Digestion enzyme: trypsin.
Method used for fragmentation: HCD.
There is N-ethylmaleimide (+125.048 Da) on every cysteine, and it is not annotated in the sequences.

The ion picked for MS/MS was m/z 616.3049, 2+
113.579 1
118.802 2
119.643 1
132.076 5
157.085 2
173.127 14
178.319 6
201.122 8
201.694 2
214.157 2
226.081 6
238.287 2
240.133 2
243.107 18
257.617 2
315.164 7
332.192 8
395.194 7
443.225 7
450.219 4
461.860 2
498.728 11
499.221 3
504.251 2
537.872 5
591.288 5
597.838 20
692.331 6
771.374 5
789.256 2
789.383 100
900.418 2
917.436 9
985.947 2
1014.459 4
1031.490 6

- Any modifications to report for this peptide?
  No.

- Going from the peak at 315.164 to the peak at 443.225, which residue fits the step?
  The match is glutamine (Q): gap 128.061, residue mass 128.059.

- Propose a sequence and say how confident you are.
  SLNQPTSTNNR
Confidence in the match: firm

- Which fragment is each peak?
  173.127 → a2
201.122 → b2
243.107 → NQ internal
315.164 → b3
395.194 → y7^2
443.225 → b4
450.219 → y8-H2O^2
504.251 → y4
591.288 → y5
692.331 → y6
771.374 → y7-H2O
789.383 → y7
900.418 → y8-NH3
917.436 → y8
1014.459 → y9-NH3
1031.490 → y9